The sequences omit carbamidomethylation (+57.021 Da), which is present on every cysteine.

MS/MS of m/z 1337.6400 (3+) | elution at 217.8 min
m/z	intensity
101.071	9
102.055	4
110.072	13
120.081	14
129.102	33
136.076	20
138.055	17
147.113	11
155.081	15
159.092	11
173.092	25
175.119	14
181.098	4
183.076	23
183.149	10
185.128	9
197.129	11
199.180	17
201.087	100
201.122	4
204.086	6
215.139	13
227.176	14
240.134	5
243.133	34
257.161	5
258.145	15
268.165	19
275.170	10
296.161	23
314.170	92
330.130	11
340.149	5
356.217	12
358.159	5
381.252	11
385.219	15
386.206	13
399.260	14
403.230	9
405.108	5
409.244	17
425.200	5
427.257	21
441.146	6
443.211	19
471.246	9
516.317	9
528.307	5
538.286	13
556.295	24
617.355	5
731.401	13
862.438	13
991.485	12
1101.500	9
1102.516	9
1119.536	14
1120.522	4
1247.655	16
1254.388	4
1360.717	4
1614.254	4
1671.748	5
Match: EALIEIDYGDLCEDLKDAQAEEEIKQEMNTLQQK with an M+1 precursor
Reliability: 70%
Not ruled out: EALIEIDYGDLCEDLKDAQ[Deamidated]AEEEIKQEMNTLQQK, 15%
Deamidation and a 13C precursor both add about 1 Da.
From protein: Structural maintenance of chromosomes protein 1A (SMC1A, Q14683)
Location: 976-1009
Protein's organism: Homo sapiens
Precursor neutral mass: 4009.898 Da (M+1 peak)
Explained peaks, assuming the first: 147.113 = y1+, 275.170 = y2+, 403.230 = y3+, 516.317 = y4+, 617.355 = y5+, 731.401 = y6+, 862.438 = y7+, 991.485 = y8+, 1247.655 = y10+, 1360.717 = y11+, 201.087 = b2+, 314.170 = b3+, 427.257 = b4+, 556.295 = b5+, 1119.536 = b10+, 129.102 = y1-H2O+, 257.161 = y2-H2O+, 258.145 = y2-NH3+, 385.219 = y3-H2O+, 386.206 = y3-NH3+, 1102.516 = y9-NH3+, 183.076 = b2-H2O+, 296.161 = b3-H2O+, 409.244 = b4-H2O+, 538.286 = b5-H2O+, 1101.500 = b10-H2O+, 102.055 = a1+, 173.092 = a2+, 399.260 = a4+, 185.128 = internal AL, 197.129 = internal TL-H2O, 199.180 = internal LI-CO, 215.139 = internal TL, 227.176 = internal LI, 243.133 = internal IE, 330.130 = internal AEE, 340.149 = internal EID-H2O, 356.217 = internal LIE, 358.159 = internal EID, 405.108 = internal CED, 471.246 = internal IEID, 101.071 = Imm-Q, 136.076 = Imm-Y

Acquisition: The biological material was derived from Homo sapiens. Peptides were generated by digestion with trypsin. Peptides were fragmented with HCD.